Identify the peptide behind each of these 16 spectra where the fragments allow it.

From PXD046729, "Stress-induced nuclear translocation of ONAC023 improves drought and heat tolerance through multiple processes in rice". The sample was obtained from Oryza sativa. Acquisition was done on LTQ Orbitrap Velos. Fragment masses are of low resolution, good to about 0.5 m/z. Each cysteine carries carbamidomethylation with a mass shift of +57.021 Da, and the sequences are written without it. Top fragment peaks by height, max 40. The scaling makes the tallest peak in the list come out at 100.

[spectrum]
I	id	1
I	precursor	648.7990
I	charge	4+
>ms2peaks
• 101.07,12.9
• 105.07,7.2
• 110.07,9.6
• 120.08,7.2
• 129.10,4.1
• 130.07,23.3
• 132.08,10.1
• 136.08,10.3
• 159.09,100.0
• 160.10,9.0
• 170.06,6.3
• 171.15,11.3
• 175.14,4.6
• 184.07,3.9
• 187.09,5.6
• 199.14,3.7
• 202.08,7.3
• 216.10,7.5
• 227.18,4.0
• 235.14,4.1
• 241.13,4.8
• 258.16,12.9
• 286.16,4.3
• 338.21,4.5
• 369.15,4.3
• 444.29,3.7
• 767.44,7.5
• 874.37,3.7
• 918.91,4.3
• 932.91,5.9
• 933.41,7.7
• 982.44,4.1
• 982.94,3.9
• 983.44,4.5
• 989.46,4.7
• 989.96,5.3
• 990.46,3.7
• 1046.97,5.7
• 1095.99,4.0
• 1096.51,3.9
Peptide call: no confident match

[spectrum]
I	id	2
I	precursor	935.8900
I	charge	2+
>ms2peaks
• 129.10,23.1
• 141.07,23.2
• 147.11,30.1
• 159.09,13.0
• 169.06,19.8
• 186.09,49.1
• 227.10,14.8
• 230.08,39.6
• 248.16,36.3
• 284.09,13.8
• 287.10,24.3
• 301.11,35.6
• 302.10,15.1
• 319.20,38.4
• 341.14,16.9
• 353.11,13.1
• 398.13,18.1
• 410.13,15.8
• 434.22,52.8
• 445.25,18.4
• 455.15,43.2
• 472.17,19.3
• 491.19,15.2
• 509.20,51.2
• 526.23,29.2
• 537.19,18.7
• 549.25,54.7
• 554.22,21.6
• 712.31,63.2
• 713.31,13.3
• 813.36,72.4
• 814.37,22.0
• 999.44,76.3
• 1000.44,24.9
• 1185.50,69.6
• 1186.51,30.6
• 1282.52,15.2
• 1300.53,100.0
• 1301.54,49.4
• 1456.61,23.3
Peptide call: unassigned

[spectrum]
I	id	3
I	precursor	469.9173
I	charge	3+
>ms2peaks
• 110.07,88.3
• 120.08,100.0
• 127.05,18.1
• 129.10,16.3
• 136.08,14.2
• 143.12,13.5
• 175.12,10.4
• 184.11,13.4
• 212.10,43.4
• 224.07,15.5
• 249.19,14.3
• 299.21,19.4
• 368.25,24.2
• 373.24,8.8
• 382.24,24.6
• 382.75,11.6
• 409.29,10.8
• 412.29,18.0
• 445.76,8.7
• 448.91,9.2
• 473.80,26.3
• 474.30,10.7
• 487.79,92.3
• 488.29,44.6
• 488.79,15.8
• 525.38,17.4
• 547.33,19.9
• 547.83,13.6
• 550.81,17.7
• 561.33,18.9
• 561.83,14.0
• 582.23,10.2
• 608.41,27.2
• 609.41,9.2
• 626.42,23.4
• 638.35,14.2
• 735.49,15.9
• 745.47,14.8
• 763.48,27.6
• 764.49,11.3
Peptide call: no reliable match

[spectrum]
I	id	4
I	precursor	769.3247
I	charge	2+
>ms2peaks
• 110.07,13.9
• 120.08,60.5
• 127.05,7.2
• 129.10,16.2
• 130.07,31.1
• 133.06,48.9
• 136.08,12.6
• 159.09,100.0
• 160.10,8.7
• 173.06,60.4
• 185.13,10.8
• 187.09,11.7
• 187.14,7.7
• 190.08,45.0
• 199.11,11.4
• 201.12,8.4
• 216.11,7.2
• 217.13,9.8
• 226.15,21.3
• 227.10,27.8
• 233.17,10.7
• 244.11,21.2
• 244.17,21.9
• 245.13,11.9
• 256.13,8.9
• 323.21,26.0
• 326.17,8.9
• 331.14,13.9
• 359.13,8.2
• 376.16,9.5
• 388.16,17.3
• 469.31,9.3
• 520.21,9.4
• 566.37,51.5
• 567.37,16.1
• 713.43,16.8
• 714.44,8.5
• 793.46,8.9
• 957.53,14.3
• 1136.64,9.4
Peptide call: unknown

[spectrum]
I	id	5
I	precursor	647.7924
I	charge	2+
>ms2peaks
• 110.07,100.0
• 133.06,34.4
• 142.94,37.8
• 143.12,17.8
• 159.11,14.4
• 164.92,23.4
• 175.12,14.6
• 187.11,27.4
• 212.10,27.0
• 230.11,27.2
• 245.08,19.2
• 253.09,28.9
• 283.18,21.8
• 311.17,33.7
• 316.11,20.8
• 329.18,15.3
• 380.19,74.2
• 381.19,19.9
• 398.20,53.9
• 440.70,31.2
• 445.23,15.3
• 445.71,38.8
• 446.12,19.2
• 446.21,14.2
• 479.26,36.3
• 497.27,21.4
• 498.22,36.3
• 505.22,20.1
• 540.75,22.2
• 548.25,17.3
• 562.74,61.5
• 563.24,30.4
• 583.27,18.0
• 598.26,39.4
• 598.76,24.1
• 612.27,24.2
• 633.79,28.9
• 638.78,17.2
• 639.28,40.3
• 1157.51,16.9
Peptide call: unknown

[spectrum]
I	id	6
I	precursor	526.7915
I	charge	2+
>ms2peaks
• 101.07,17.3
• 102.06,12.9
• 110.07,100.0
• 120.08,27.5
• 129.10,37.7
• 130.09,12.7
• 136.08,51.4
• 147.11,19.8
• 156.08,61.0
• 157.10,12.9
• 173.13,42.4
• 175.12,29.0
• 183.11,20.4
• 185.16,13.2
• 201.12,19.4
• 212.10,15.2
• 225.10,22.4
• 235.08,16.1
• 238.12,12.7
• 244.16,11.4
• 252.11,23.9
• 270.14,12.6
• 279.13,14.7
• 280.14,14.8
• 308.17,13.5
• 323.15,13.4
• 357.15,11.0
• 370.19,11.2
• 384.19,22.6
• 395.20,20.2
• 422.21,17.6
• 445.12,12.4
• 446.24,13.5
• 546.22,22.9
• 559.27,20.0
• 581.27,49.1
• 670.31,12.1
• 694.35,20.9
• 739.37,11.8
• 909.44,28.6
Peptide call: unidentified

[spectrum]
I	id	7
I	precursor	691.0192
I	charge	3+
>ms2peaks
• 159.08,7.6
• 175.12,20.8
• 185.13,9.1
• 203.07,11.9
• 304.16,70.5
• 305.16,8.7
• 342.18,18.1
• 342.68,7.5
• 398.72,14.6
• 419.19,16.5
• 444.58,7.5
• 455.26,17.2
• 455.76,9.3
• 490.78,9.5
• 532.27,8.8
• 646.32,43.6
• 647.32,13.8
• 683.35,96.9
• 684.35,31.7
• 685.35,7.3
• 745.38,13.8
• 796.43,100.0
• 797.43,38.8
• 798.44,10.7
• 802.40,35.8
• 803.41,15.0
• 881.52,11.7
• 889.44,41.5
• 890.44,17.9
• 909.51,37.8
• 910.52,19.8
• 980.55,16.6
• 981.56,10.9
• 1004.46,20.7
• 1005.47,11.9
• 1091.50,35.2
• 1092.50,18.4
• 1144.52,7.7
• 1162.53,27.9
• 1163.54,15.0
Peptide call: unassigned

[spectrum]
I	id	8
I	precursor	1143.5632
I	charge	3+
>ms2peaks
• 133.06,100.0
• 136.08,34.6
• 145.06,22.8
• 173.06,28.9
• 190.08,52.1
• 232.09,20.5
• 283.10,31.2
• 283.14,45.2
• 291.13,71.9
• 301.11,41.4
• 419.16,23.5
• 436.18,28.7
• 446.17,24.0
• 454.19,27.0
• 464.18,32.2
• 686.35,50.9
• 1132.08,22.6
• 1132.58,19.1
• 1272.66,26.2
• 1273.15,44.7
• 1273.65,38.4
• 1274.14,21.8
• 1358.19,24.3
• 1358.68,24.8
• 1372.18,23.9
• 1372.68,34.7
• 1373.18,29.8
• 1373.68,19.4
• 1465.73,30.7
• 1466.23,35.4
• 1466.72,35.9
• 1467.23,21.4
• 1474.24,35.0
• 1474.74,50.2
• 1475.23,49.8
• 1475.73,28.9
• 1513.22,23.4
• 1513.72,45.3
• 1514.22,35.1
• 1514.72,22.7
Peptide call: no reliable match

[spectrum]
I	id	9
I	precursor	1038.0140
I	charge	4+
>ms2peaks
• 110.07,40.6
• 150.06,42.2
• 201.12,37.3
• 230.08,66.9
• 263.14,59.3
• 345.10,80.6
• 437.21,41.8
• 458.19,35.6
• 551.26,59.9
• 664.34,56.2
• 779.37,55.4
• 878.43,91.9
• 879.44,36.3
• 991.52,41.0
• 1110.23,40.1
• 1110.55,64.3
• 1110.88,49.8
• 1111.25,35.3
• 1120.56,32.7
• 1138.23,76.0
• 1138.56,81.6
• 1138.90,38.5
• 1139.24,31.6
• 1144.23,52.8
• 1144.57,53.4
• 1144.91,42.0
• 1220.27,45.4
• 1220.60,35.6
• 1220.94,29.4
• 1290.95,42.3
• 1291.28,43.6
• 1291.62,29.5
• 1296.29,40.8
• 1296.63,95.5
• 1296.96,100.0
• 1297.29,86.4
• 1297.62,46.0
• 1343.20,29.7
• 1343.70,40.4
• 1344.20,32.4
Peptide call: not identified

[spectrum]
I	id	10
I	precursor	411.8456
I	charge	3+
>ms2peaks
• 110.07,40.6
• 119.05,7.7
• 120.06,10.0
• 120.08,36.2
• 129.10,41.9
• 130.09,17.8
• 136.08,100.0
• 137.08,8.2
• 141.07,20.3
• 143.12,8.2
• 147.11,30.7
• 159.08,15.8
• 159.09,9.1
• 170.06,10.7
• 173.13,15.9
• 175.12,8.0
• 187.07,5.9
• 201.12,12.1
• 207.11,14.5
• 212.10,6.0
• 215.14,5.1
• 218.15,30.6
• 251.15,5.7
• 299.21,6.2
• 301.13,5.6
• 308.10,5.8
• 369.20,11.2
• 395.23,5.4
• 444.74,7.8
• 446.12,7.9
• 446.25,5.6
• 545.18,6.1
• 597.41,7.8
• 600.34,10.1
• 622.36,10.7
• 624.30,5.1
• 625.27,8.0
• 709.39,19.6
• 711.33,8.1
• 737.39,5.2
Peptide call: MNSRFS[Phospho]PDAK isolated at M+1 (more likely than not) / MNS[Phospho]RFSPDAK isolated at M+1 (less likely) / MN[Deamidated]SRFS[Phospho]PDAK (less likely)
Peak assignments for the leading candidate: 110.07 (y2 2+), 120.08 (imm(F)), 129.10 (y1-H2O), 147.11 (y1), 201.12 (y2-NH3), 218.15 (y2), 299.21 (y5 2+), 597.41 (y5)

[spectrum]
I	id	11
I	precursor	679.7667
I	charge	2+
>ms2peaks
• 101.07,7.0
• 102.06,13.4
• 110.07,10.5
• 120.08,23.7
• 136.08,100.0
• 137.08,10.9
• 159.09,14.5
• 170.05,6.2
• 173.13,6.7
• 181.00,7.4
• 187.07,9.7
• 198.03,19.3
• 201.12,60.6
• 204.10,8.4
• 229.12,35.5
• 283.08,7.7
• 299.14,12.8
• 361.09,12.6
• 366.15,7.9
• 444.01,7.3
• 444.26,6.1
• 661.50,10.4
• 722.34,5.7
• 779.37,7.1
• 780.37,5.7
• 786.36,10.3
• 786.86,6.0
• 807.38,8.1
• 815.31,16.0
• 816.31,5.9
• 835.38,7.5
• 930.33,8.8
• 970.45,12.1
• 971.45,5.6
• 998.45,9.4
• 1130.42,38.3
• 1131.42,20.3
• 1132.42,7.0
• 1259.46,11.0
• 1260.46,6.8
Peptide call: unassigned

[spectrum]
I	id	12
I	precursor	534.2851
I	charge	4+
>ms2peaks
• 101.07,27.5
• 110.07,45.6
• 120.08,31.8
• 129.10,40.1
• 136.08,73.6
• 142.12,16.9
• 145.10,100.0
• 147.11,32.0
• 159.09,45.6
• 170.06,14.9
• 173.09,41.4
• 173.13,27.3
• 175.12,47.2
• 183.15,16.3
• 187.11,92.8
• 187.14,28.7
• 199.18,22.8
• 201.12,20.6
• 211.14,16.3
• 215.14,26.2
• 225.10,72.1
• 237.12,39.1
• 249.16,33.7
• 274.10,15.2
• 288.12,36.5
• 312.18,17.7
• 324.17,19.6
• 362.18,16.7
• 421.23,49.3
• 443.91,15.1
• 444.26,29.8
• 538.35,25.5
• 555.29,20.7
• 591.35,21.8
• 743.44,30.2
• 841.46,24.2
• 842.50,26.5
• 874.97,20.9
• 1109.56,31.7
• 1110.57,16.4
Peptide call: unidentified

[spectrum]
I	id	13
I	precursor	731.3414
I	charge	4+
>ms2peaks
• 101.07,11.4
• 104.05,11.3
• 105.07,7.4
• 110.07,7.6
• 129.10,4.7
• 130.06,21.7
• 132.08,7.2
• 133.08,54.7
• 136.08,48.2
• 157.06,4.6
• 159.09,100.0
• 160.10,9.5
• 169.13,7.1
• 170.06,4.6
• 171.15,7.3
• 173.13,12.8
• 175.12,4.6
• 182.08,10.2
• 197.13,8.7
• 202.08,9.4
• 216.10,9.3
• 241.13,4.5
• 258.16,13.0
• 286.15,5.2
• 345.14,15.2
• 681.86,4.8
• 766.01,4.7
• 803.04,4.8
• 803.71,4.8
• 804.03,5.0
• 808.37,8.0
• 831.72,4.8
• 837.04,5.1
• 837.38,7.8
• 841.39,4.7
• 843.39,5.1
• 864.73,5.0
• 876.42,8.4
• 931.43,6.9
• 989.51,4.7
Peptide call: no reliable match

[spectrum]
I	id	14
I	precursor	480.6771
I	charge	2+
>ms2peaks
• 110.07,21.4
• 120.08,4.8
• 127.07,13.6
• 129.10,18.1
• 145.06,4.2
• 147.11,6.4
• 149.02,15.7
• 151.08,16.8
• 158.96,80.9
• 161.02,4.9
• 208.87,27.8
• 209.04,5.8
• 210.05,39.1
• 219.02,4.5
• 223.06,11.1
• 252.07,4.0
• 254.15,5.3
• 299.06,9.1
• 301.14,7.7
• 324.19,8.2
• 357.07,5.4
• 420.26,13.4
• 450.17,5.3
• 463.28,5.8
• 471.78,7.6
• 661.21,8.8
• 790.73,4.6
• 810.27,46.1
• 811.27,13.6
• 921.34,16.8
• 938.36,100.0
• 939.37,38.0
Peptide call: unknown

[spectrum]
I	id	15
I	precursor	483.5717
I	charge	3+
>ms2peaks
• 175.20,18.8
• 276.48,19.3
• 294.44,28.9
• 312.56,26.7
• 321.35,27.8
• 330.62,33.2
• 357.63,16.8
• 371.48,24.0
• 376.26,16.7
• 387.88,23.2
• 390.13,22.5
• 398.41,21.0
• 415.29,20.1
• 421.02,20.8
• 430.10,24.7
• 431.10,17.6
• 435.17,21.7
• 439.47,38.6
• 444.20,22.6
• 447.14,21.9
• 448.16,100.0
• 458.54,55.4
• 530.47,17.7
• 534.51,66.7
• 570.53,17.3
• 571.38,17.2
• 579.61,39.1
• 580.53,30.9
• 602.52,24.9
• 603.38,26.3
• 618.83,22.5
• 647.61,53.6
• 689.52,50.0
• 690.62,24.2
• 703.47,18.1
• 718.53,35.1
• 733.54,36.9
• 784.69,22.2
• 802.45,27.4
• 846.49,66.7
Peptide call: no peptide assigned

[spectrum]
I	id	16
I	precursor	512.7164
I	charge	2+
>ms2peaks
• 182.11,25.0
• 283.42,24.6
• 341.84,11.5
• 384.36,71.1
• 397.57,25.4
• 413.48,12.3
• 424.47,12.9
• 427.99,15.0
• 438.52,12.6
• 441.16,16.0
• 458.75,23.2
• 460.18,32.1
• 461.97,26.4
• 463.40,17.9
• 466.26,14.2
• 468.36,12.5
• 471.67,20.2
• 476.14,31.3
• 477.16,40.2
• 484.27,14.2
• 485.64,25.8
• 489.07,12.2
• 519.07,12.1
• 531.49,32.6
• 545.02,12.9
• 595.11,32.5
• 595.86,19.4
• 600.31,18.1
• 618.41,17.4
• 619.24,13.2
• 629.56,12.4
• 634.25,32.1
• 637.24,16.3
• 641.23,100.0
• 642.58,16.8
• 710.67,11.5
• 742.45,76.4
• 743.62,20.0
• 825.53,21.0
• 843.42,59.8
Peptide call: no reliable match